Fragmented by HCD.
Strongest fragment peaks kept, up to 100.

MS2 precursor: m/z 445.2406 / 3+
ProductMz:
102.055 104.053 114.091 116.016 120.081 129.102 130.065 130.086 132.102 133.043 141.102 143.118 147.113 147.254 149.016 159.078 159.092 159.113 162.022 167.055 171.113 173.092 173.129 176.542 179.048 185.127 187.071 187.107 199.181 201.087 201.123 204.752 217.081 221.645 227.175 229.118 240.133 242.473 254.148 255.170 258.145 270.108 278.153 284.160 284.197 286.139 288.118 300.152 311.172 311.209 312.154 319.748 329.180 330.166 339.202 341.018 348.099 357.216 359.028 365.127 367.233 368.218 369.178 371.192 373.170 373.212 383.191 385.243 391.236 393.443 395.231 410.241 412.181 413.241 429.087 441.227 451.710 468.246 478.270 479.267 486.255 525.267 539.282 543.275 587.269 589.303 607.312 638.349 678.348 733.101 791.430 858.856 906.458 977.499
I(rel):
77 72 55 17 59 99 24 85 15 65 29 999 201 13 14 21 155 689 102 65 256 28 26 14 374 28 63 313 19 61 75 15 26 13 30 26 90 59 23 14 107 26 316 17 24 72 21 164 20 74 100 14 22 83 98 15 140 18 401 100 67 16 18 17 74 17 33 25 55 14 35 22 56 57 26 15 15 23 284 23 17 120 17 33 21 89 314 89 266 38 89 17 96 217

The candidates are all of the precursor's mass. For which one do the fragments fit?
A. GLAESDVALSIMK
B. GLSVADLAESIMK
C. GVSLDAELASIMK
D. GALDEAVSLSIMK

GLSVADLAESIMK, choice B.

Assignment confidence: 99%
Annotation: 102.055 = E immonium | 104.053 = M immonium | 129.102 = y1-H2O | 130.086 = y1-NH3 | 143.118 = a2 | 147.113 = y1 | 159.113 = int SV-CO | 171.113 = b2 | 173.092 = int AE-CO | 173.129 = int LS-CO | 185.127 = int LA | 187.071 = int AD | 187.107 = int SV | 201.087 = int AE | 201.123 = int LS | 217.081 = int ES | 229.118 = int DL | 240.133 = b3-H2O | 258.145 = b3 | 270.108 = int AES-H2O | 278.153 = y2 | 286.139 = int VAD | 288.118 = int AES | 300.152 = int ADL | 312.154 = int ESI-H2O | 330.166 = int ESI | 339.202 = b4-H2O | 357.216 = b4 | 371.192 = int ADLA | 373.170 = int SVAD | 391.236 = y3 | 410.241 = b5-H2O | 478.270 = y4 | 525.267 = b6-H2O | 543.275 = b6 | 589.303 = y5-H2O | 607.312 = y5 | 638.349 = b7-H2O | 678.348 = y6 | 791.430 = y7 | 906.458 = y8 | 977.499 = y9